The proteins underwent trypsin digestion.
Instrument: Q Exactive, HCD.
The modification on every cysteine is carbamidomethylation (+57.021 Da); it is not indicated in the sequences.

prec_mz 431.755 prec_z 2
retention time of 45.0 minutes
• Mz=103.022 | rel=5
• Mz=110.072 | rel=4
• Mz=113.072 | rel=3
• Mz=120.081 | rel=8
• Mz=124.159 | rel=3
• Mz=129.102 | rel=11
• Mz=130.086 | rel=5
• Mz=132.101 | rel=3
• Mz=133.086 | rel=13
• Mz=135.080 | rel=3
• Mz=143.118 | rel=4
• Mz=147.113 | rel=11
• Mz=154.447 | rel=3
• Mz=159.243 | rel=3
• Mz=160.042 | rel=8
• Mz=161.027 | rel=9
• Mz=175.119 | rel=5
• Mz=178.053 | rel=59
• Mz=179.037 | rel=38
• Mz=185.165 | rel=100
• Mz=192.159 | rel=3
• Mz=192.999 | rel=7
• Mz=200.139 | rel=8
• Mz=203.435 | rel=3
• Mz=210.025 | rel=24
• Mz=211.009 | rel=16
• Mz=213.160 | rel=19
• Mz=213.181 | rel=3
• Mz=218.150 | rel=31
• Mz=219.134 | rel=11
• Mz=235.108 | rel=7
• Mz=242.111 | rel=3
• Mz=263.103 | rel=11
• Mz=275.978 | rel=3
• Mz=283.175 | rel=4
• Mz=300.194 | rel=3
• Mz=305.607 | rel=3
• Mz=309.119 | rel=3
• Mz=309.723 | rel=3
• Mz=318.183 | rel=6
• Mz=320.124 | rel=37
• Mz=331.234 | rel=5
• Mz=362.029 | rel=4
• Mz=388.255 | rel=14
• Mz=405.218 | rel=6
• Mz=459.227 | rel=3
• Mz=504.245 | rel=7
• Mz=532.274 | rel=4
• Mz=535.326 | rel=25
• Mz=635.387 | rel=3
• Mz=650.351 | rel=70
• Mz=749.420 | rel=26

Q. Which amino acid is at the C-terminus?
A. The residue is lysine (K).

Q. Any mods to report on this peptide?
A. Negative.

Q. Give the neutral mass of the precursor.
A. That works out to 861.495 Da: (m/z − 1.00728) × 2.

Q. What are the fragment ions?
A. 120.081: imm F, 129.102: y1-H2O, 130.086: y1-NH3, 147.113: y1, 185.165: a2, 200.139: y2-H2O, 213.160: b2, 218.150: y2, 235.108: internal-DF-CO, 263.103: internal-DF, 300.194: a3, 318.183: internal-FGL, 320.124: internal-DFG, 331.234: y3, 388.255: y4, 532.274: b5, 535.326: y5, 650.351: y6, 749.420: y7

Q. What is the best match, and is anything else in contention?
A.
#1 LVDFGLAK, 99%

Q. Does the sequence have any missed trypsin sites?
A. There are none.

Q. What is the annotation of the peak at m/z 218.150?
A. Assignment for m/z 218.150: y2, i.e. the last 2 residues (AK), charge 1+.